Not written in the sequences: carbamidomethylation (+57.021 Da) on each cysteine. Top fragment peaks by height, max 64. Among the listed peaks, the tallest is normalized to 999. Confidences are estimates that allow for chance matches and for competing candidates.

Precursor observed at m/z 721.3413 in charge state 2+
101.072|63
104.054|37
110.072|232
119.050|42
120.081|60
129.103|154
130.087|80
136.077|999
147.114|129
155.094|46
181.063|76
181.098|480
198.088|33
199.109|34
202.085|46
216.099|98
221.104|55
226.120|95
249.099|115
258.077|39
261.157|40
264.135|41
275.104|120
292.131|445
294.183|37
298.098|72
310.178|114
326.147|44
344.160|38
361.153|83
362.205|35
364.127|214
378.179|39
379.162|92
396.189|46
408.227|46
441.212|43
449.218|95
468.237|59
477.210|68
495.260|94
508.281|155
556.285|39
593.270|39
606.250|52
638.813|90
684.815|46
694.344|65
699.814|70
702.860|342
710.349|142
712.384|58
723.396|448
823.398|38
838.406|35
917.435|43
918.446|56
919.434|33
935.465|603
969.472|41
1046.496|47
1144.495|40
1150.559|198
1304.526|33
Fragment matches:
y1+ +K	147.114
y2+ +F	294.183
y3+ +N	408.227
y4+ +S	495.260
y6+ +SQ	710.349
y7+ +Q	838.406
y8+ +P	935.465
y8++	468.237
y10+ +SQ	1150.559
b2+ +YQ	292.131
b3+ +S	379.162
y1-H2O+	129.103
y1-NH3+	130.087
y8-NH3+	918.446
y9-NH3+	1046.496
b2-NH3+	275.104
b3-H2O+	361.153
a2+	264.135
internal QS-H2O	198.088
internal SN	202.085
internal QS	216.099
internal QP	226.120
internal QSQ-H2O	326.147
internal QSQ	344.160
internal QSQP	441.212
internal QSNF	477.210
imm(Q)	101.072
imm(F)	120.081
imm(Y)	136.077
Plausible peptides:
1. YQSQPQSQSNFK	99%
Elemental formula: C62H92N18O22
Calculated mass: 1440.6634 Da
Explained intensity: 54%
Bond coverage: 9 of 11
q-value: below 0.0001
Species: Candida albicans
Measured neutral mass: 1440.668 Da
Stretches of unproven order: Y1-Q2, S7-Q8

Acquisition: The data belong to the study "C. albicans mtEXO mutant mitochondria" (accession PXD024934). Species: Candida albicans. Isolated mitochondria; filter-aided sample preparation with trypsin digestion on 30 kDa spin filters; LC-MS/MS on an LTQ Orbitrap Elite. Experimental condition: material: isolated mitochondria; extract: FASP trypsin digest. Proteins were proteolysed with trypsin. Which instrument and fragmentation? LTQ Orbitrap Elite and HCD.